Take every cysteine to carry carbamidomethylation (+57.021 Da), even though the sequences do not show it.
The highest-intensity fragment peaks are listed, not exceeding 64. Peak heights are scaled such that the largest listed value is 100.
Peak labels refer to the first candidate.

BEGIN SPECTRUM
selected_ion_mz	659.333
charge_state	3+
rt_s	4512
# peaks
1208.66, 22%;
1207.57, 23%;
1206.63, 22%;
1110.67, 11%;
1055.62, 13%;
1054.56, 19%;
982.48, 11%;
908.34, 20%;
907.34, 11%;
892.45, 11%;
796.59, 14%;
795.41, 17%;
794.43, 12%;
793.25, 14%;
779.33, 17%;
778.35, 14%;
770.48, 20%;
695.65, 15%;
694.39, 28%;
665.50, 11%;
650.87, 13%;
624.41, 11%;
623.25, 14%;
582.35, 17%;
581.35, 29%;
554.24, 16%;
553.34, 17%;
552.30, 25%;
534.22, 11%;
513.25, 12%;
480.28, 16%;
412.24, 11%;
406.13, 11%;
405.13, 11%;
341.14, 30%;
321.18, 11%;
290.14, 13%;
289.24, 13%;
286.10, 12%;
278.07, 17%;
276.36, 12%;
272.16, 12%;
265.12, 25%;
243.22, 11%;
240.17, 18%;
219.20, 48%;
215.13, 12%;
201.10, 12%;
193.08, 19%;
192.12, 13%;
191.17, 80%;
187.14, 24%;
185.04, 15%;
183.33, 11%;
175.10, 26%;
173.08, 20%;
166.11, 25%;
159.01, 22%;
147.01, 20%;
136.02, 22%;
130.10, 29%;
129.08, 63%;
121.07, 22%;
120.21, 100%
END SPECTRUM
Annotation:
- 147.01: y1 +K
- 278.07: y2 +M
- 480.28: y4 +TT
- 581.35: y5 +T
- 694.39: y6 +L
- 795.41: y7 +T
- 1206.63: y12
- 219.20: b2 +FA
- 770.48: b6
- 1110.67: b10
- 129.08: y1-H2O
- 201.10: b2-H2O
- 191.17: a2
- 120.21: imm. F
Peptide candidates:
1. FAFEKFPGADATLTTTMK (99%)
Theoretical neutral mass: 1974.9761 Da
Intensity explained: 37%
Protein: Carbamoyl phosphate synthase large chain (carB, A0QWS5)

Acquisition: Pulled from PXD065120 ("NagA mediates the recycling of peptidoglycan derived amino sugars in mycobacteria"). This sample is of Mycolicibacterium smegmatis origin. Conditions of this sample: material: whole cells; medium: Middlebrook 7H9; time: mid-exponential phase (OD600 0.8); genotype: wild type. Enzyme used for proteolysis: trypsin. Note that the instrument was Orbitrap Fusion. Fragment m/z values are accurate only to about 0.5.